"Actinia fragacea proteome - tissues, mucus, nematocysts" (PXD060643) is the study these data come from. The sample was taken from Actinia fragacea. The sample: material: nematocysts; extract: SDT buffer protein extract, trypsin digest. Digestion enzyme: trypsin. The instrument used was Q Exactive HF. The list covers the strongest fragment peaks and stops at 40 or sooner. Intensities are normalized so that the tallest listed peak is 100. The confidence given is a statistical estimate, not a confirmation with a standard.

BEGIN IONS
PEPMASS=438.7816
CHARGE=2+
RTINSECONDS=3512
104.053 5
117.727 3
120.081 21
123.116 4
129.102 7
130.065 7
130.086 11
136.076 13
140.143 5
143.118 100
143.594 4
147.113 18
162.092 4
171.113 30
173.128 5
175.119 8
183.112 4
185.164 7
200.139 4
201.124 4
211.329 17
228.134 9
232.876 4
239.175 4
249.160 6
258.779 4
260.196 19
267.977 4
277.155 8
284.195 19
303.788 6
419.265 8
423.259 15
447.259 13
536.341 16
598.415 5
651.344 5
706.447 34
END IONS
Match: GLGILYLK
Assignment confidence: 0.99
Modified residues: none
Monoisotopic mass: 875.5480 Da
Backbone bonds with an ion: 6 of 7
Source protein: EIF-2-alpha kinase activator GCN1-like (LOC116287287, A0A6P8H2I4)
Protein positions: 1411-1418
Annotation: y1-H2O+ 129.102, y1-NH3+ 130.086, imm(Y) 136.076, a2+ 143.118, y1+ 147.113, b2+ 171.113, a3+ 200.139, b3+ 228.134, internal LY-CO 249.160, y2+ 260.196, internal LY 277.155, internal LGI 284.195, y3+ 423.259, internal GILY 447.259, y4+ 536.341, y6+ 706.447